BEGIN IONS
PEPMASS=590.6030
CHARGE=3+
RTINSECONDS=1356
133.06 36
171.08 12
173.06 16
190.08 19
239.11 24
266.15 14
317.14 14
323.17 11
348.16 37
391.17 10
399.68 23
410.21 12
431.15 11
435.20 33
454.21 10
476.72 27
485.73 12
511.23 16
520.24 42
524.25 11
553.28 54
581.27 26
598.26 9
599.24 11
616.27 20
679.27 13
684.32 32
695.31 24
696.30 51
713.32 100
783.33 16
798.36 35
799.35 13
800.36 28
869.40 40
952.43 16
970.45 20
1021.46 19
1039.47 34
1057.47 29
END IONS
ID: THTNVMNATSPPAGSNGN 99%
Matched intensity: 85% | Bonds covered: 11 of 17 | Protein: WD repeat-containing protein 20 (WDR20, Q8TBZ3) | Protein positions: 399-416
Assignments: 133.06 -> y1, 173.06 -> y2-NH3, 190.08 -> y2, 239.11 -> b2, 266.15 -> int(PPA), 323.17 -> int(PPAG), 391.17 -> b7-NH3²⁺, 399.68 -> b7²⁺, 431.15 -> y5-NH3, 435.20 -> b8²⁺, 454.21 -> b4, 476.72 -> b9-H2O²⁺, 485.73 -> b9²⁺, 511.23 -> y16³⁺, 520.24 -> b10-H2O²⁺, 524.25 -> int(PPAGSN), 553.28 -> b5, 598.26 -> y7-H2O, 599.24 -> y7-NH3, 616.27 -> y7, 684.32 -> b6, 695.31 -> y8-H2O, 696.30 -> y8-NH3, 713.32 -> y8, 783.33 -> y9-NH3, 798.36 -> b7, 800.36 -> y9, 869.40 -> b8, 952.43 -> b9-H2O, 970.45 -> b9, 1039.47 -> b10-H2O, 1057.47 -> b10

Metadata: Species of origin: Homo sapiens. Fragment ions were generated by HCD.